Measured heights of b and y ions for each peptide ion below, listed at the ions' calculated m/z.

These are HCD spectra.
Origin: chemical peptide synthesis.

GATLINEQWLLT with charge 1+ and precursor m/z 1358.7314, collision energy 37
129.066 9 b2
230.114 100 b3
233.150 2 y2
343.198 76 b4
456.282 26 b5
570.325 4 b6
699.367 15 b7
827.426 3 b8
1013.505 6 b9
1126.589 2 b10

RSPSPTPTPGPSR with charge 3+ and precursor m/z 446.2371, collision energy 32
175.119 5 y1
180.106 1 y3++
214.616 1 b4++
244.140 4 b2
257.143 27 y5++
262.151 1 y2
263.143 1 b5++
307.666 1 y6++
313.666 4 b6++
341.193 1 b3
356.193 4 y7++
359.204 9 y3
362.193 1 b7++
412.717 1 b8++
416.225 23 y4
428.225 60 b4
513.278 100 y5
525.278 1 b5
538.280 1 b11++
614.326 8 y6
626.326 42 b6
711.378 31 y7
812.426 1 y8
824.426 3 b8

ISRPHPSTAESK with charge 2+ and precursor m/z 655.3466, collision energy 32
147.113 23 y1
234.145 100 y2
357.224 41 b3
363.187 19 y3
434.225 13 y4
438.738 12 b8++
535.272 17 y5
538.778 67 b10++
582.294 30 b11++
591.336 63 b5
598.805 12 y11++
719.357 68 y7
775.421 11 b7
876.469 19 b8
947.506 29 b9
953.469 28 y9
1076.548 85 b10
1163.580 18 b11

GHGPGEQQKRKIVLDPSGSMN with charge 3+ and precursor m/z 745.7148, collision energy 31
133.061 65 y1
195.088 86 b2
252.109 26 b3
264.101 34 y2
351.133 5 y3
406.183 2 b5
408.155 5 y4
535.226 3 b6
592.240 53 y6
602.321 2 b11++
658.853 7 y12++
658.863 7 b12++
707.266 6 y7
708.397 13 b13++
764.939 14 b14++
822.452 100 b15++
870.979 3 b16++
914.495 15 b17++
915.481 8 y16++
943.006 17 b18++
986.522 60 b19++
992.518 8 y18++
1021.028 30 y19++
1052.042 23 b20++

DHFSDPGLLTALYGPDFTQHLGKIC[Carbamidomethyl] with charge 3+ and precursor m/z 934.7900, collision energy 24
179.048 83 y1
253.093 100 b2
292.133 13 y2
400.162 43 b3
477.249 23 y4
487.194 12 b4
491.735 18 b9++
602.221 69 b5
634.320 41 b12++
658.327 42 y11++
686.838 56 y12++
715.851 17 b13++
768.369 39 y13++
869.379 20 b8
1101.075 70 y20++
1154.548 26 b11
1163.561 23 b21++
1202.104 54 y22++
1267.632 33 b12
1275.639 56 y23++
1315.646 35 y11
1372.668 58 y12
1487.717 19 b14

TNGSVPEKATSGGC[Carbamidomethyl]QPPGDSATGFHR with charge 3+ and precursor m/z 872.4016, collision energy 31
175.119 6 y1
216.098 10 b2
273.119 6 b3
312.178 3 y2
360.151 7 b4
459.220 6 b5
516.268 3 y4
522.747 14 y10++
571.273 100 y11++
593.789 1 b13++
617.315 3 y5
673.804 1 b14++
688.353 3 y6
737.833 1 b15++
775.385 14 y7
884.447 2 b9
890.411 2 y8
947.433 6 y9
965.945 2 y19++
985.495 3 b10
1044.486 34 y10
1072.527 2 b11
1078.979 18 b23++
1078.993 18 y21++
1128.527 1 y22++
1129.548 2 b12
1141.538 50 y11
1186.570 2 b13
1200.553 2 y24++
1269.597 2 y12
1346.600 3 b14
1474.659 10 b15

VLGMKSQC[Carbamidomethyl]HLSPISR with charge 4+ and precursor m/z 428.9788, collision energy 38
175.119 49 y1
213.160 9 b2
236.648 11 y4++
262.151 18 y2
270.181 4 b3
280.164 4 y5++
375.235 13 y3
405.235 6 y7++
472.288 77 y4
500.919 3 y13+++
521.252 2 b9++
529.317 7 b5
549.280 4 y9++
559.320 100 y5
592.796 18 y10++
621.310 1 b11++
656.843 16 y11++
672.404 56 y6
726.379 3 b13++
750.874 4 y13++
809.463 23 y7
904.438 1 b8
969.493 16 y8
1097.552 3 y9
1184.584 8 y10